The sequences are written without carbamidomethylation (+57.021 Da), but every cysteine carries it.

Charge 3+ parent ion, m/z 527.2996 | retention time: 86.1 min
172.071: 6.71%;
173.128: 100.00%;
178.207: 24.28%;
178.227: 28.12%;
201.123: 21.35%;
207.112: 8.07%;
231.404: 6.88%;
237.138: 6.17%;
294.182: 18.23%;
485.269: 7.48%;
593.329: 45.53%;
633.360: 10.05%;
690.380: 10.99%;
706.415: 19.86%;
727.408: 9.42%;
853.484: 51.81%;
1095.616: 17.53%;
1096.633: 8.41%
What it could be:
- SLGNIK(gg)FIGELFK: 0.85
- SIGNIK(gg)FIGELFK: 0.15
These differ only by I and L, which have the same mass.
PTMs: a diglycine remnant of ubiquitin on K6; Chemical formula: C74H118N18O20; Error: -0.0 ppm; Share of listed intensity explained: 77%; Bond coverage: 6 of 12; Residues the ladder does not order: S1-L2, G3-I5, G9-L11, F12-K13
Peak annotations for the first candidate: y2 294.182 | y5 593.329 | y6 706.415 | y7 853.484 | y8 1095.616 | y11^2 690.380 | b2 201.123 | b5 485.269 | b6 727.408 | a2 173.128 | internal-GN 172.071

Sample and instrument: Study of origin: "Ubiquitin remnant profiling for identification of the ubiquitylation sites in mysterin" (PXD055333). The sample was obtained from Homo sapiens. enzyme=trypsin. Spectra were recorded on Orbitrap Fusion Lumos using HCD fragmentation.